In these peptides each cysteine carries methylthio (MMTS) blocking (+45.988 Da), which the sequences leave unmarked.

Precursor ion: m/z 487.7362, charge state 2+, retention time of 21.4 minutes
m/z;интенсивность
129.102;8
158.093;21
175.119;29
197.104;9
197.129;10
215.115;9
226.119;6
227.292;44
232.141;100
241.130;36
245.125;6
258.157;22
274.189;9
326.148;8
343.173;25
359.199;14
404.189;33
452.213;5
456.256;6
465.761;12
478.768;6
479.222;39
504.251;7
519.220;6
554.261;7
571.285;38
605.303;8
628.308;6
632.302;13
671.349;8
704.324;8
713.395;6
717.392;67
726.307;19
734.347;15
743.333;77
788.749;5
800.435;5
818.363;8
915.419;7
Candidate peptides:
1. RADLDGDGR - 99%
PTMs: none; Molecular formula: C37H63N15O16; Precursor error: +0.1 ppm; Share of listed intensity explained: 58%; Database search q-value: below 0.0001; Precursor neutral mass: 973.458 Da
Assignments: y1+ +R = 175.119, y2+ +G = 232.141, y4+ +GD = 404.189, y5+ +D = 519.220, y6+ +L = 632.302, y8+ +AD = 818.363, b3+ +RAD = 343.173, b4+ +L = 456.256, b5+ +D = 571.285, b6+ +G = 628.308, b7+ +D = 743.333, y1-NH3+ = 158.093, y2-NH3+ = 215.115, b3-NH3+ = 326.148, b5-NH3+ = 554.261, b7-NH3+ = 726.307, parent-NH3++ = 479.222

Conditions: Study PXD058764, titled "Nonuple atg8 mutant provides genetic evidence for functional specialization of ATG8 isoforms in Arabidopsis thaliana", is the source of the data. Sample organism: Arabidopsis thaliana. The study tests whether the nine ATG8 isoforms of Arabidopsis thaliana have specialised functions, using a nonuple atg8 mutant complemented with single isoforms. Proximity labelling proteomics (TurboID fused to ATG8A or ATG8H, with TurboID alone as control) in seedlings under nitrogen starvation or control medium identifies isoform-specific interactors. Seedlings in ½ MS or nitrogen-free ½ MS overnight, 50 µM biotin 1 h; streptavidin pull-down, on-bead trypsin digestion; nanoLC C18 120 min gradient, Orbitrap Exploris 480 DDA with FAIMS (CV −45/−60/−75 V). Conditions of this sample: strain: Col-0; material: seedlings, 7-day-old; extract: streptavidin pull-down of biotinylated proteins, on-bead trypsin digest. Cleavage enzyme: trypsin. The fragmentation method was HCD, and the measurements were made on Orbitrap Exploris 480.